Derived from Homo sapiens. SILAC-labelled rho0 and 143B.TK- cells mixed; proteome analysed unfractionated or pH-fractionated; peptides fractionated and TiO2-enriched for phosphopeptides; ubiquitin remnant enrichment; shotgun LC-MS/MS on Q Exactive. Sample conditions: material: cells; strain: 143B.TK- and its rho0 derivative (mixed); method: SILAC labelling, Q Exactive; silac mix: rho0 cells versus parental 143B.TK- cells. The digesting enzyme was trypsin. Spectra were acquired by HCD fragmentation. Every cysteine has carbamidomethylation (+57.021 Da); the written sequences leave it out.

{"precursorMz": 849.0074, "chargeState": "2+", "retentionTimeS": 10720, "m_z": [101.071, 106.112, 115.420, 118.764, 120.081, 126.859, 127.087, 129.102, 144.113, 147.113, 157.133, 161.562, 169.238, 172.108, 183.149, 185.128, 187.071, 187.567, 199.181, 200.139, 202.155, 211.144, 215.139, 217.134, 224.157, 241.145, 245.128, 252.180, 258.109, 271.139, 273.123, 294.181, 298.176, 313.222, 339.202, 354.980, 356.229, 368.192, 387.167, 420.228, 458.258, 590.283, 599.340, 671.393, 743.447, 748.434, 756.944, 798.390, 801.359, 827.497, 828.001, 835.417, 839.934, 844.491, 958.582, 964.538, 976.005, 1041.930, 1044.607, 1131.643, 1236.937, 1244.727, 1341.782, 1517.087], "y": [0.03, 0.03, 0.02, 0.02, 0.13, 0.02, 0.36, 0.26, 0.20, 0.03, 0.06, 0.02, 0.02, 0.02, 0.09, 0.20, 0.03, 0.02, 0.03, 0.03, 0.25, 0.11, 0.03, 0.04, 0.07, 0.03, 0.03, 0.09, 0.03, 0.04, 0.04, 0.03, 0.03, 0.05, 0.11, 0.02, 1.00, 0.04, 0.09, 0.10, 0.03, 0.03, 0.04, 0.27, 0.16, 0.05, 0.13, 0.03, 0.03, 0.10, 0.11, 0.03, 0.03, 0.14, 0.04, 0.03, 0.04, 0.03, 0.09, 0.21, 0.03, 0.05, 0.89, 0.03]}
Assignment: LAK[Carbamyl]PLSSLTPLIMAAK [85%]; alternatively [Carbamyl]-LAKPLSSLTPLIMAAK [10%]
Too few site-determining ions to place the modification firmly.
Mods: carbamylation on K3 | Elemental formula: C77H137N19O21S | Theoretical neutral mass: 1695.9957 Da | Precursor error: +2.7 ppm | Intensity explained: 63% | Source protein: Serine/threonine-protein kinase PAK 2 (PAK2, Q13177) | Location: 502-517 | Protein's organism: Homo sapiens | Residues whose order the peaks leave open: L1-A2, S7-L8, P10-I12, M13-A15
Peaks accounted for for the first candidate:
y1-H2O 129.10
y1 147.11
a2 157.13
int(PL-CO) 183.15
b2 185.13
y2-H2O 200.14
int(PL) 211.14
int(LT) 215.14
int(PLS) 298.18
b3-NH3 339.20
b3 356.23
y4 420.23
int(PLSSLT) 599.34
y13++ 671.39
y7 743.45
y14-NH3++ 748.43
y14++ 756.94
y8 844.49
y10 1044.61
y11 1131.64
y12 1244.73
y13 1341.78